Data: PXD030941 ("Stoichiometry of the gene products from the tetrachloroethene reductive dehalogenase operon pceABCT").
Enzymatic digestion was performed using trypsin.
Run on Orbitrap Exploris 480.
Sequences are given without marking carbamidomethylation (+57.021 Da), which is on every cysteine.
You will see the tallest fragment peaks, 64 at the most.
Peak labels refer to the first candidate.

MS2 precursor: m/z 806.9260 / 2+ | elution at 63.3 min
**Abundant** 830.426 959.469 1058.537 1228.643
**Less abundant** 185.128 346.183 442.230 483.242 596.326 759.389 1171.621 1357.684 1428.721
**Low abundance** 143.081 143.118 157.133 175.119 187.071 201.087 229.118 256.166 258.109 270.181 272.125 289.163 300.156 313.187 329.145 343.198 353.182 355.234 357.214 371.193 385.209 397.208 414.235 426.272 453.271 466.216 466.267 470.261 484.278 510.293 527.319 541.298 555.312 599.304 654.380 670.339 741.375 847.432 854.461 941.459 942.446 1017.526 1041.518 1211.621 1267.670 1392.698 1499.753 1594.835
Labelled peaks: 175.119 y1+, 289.163 y3+, 346.183 y4+, 483.242 y5+, 596.326 y6+, 759.389 y7+, 830.426 y8+, 959.469 y9+, 1058.537 y10+, 1171.621 y11+, 1228.643 y12+, 1357.684 y13+, 1428.721 y14+, 1499.753 y15+, 185.128 b2+, 256.166 b3+, 385.209 b4+, 442.230 b5+, 555.312 b6+, 654.380 b7+, 854.461 b9+, 1017.526 b10+, 1267.670 b12+, 466.216 y5-NH3+, 941.459 y9-H2O+, 942.446 y9-NH3+, 1041.518 y10-NH3+, 1211.621 y12-NH3+, 670.339 y13-H2O++, 741.375 y15-H2O++, 157.133 a2+, 357.214 a4+, 414.235 a5+, 527.319 a6+, 143.081 int AA, 187.071 int EG, 201.087 int AE, 229.118 int VE, 258.109 int AEG, 270.181 int GIV, 272.125 int AAE, 300.156 int EGI, 329.145 int AAEG, 371.193 int AEGI
Proposed peptides:
#1 IAAEGIVEAYIHGGGR (confidence 0.99)
Theoretical neutral mass: 1611.8369 Da | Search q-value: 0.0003 | Neutral mass: 1611.837 Da